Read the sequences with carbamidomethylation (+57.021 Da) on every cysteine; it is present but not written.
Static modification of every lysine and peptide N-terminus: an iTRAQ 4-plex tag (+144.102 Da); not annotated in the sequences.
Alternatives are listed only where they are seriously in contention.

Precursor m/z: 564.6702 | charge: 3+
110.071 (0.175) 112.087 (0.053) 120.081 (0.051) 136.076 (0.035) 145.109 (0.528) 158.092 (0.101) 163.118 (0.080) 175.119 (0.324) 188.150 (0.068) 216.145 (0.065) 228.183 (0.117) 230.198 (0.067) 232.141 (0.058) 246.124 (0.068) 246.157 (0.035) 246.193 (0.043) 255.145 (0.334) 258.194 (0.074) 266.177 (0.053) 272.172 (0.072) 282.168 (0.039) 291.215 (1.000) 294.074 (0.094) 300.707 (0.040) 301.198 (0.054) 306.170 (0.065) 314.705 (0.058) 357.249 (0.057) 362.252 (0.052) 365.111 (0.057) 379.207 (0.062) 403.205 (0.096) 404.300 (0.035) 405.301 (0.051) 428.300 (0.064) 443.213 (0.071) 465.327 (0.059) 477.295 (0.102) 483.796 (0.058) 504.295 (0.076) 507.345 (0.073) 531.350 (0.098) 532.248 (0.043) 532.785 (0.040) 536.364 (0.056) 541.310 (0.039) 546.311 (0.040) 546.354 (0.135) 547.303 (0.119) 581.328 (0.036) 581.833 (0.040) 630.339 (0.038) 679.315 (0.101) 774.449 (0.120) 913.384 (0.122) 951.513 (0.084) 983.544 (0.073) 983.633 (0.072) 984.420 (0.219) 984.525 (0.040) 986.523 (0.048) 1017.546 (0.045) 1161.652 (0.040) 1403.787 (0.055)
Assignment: KNPIKFEGGNR
Probability: 99%
Elemental formula: C67[13C]9H126N21[15N]3O19
Theoretical neutral mass: 1690.9844 Da
Precursor error: +2.6 ppm
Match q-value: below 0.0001
Protein: Protein disulfide-isomerase A4 (Pdia4, P08003)
Protein positions: 605-615
Measured neutral mass: 1690.989 Da
Ions assigned: 112.087 [imm(R-17)]; 120.081 [imm(F)]; 145.109 [intact tag]; 158.092 [y1-17]; 175.119 [y1]; 266.177 [b2^2]; 314.705 [b3^2]; 403.205 [y4]; 507.345 [b5^2]; 531.350 [b2]; 532.248 [y5]; 581.328 [y9^2]; 581.833 [y9^2 isotope]; 679.315 [y6]; 951.513 [y7]; 1161.652 [y9]

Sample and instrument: Organism of origin: Mus musculus. Sample conditions: material: sperm; itraq mix: Cmtm4 knockout and wild type. Proteins were digested with trypsin. Instrument of acquisition: Q Exactive.